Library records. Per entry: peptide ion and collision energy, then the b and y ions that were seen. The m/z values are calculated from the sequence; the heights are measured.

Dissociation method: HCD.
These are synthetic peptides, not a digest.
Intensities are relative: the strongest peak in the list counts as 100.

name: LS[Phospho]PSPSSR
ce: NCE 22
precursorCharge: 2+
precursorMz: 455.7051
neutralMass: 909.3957
mz: [223.622,281.090,315.664,349.183,399.163,446.236,465.174,533.268,630.321,797.319]
abundance: [2,64,46,2,5,28,2,13,100,7]
ion: ["y4++","b2+","y6++","y3+","y7++","y4+","b4+","y5+","y6+","y7+"]

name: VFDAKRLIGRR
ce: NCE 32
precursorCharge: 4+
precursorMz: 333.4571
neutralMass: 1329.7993
mz: [175.119,307.708,323.886,362.228,388.242,411.251,449.806,485.325,501.326,542.839,614.410]
abundance: [100,7,67,30,7,26,7,37,8,46,5]
ion: ["y1+","y5++","y8+++","y9+++","y3+","y10+++","y7++","y8++","y4+","y9++","y5+"]

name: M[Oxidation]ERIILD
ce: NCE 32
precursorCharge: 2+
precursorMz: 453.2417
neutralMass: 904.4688
mz: [134.045,247.129,273.639,330.181,433.186,546.270,629.398,659.354,758.441,772.439]
abundance: [18,24,6,2,17,63,3,100,2,10]
ion: ["y1+","y2+","b4++","b5++","b3+","b4+","y5+","b5+","y6+","b6+"]

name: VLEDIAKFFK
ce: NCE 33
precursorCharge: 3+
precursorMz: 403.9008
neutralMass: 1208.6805
mz: [147.113,213.160,294.181,320.694,377.237,434.750,441.250,457.229,499.271,555.813,569.345,640.382,753.466,868.493,997.535]
abundance: [72,17,46,4,13,15,65,2,13,7,46,100,35,67,30]
ion: ["y1+","b2+","y2+","y5++","y6++","y7++","y3+","b4+","y8++","y9++","y4+","y5+","y6+","y7+","y8+"]

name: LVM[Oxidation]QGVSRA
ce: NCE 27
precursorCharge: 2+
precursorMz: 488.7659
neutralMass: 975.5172
mz: [213.160,246.156,333.188,360.195,382.690,432.224,444.242,488.254,489.278,545.275,617.337,644.344,764.372,863.440]
abundance: [33,3,14,22,96,24,5,24,81,3,60,2,100,9]
ion: ["b2+","y2+","y3+","b3+","y7++","y8++","b8++","b4+","y5+","b5+","y6+","b6+","y7+","y8+"]

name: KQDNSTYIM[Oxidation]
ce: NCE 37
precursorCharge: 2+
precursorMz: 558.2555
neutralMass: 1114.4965
mz: [166.053,257.161,279.137,372.188,442.201,486.231,573.263,674.310,837.374,950.458]
abundance: [100,3,26,7,2,4,4,9,10,2]
ion: ["y1+","b2+","y2+","b3+","y3+","b4+","b5+","b6+","b7+","b8+"]

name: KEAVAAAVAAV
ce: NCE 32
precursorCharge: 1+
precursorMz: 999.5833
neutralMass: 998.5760
mz: [258.145,329.182,428.250,499.287,570.325,641.362,740.430,811.467,882.504]
abundance: [10,19,23,39,59,100,88,58,39]
ion: ["b2+","b3+","b4+","b5+","b6+","b7+","b8+","b9+","b10+"]

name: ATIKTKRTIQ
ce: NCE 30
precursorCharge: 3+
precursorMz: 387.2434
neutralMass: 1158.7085
mz: [147.076,173.092,373.730,437.777,494.319,507.327,517.309,544.843,645.404,746.452,874.547]
abundance: [95,32,10,100,89,8,13,79,21,96,37]
ion: ["y1+","b2+","y6++","y7++","y8++","b9++","y4+","y9++","y5+","y6+","y7+"]

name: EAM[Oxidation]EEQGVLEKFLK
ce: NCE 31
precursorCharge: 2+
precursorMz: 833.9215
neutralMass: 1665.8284
mz: [147.113,201.087,260.197,348.122,407.265,477.165,531.321,535.360,595.843,606.208,630.792,660.364,664.403,704.327,733.882,734.266,769.400,777.487,791.288,876.555,890.356,933.577,1003.440,1061.635,1132.483,1190.678,1260.578,1319.721,1407.646,1466.756,1520.730]
abundance: [42,12,36,41,52,14,5,49,8,13,1,9,36,3,54,4,15,66,7,19,12,100,5,53,4,49,2,41,9,4,5]
ion: ["y1+","b2+","y2+","b3+","y3+","b4+","y9++","y4+","y10++","b5+","b11++","y11++","y5+","b12++","y12++","b6+","y13++","y6+","b7+","y7+","b8+","y8+","b9+","y9+","b10+","y10+","b11+","y11+","b12+","y12+","b13+"]

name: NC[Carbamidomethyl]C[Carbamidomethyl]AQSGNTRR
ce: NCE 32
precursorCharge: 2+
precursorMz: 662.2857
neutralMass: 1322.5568
mz: [175.119,275.081,435.112,445.234,506.149,525.249,605.264,634.207,690.364,889.460,1049.490,1149.452]
abundance: [94,100,40,13,20,31,61,12,20,12,15,43]
ion: ["y1+","b2+","b3+","y8++","b4+","y9++","y10++","b5+","y6+","y8+","y9+","b10+"]

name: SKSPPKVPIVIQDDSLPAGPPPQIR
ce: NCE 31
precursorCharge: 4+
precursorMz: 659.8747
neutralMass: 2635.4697
mz: [175.119,216.134,242.150,257.161,288.203,303.166,305.687,354.214,362.721,382.724,400.219,411.248,416.262,418.243,466.769,513.314,517.324,523.311,573.866,610.367,625.367,637.895,681.854,695.409,707.420,724.435,746.427,752.922,764.441,796.438,821.488,835.478,852.980,932.531,934.572,965.536,1033.641,1146.724,1274.783]
abundance: [6,22,9,3,2,11,21,64,1,11,2,1,2,1,100,22,14,3,9,66,3,11,1,6,89,11,1,10,86,26,2,46,19,65,12,3,12,9,1]
ion: ["y1+","b2+","b7+++","y4++","y2+","b3+","y5++","y6++","b7++","y7++","b4+","b8++","y3+","y8++","y9++","y4+","b10++","y10++","b11++","y5+","b6+","b12++","y13++","b13++","y6+","b7+","y21+++","b14++","y7+","b15++","b8+","y8+","b16++","y9+","b9+","b19++","b10+","b11+","b12+"]

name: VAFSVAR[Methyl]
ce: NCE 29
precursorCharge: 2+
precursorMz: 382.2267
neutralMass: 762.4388
mz: [171.113,189.135,260.172,297.174,359.240,405.213,446.272,593.341,664.378]
abundance: [32,14,8,3,17,2,60,100,48]
ion: ["b2+","y1+","y2+","y5++","y3+","b4+","y4+","y5+","y6+"]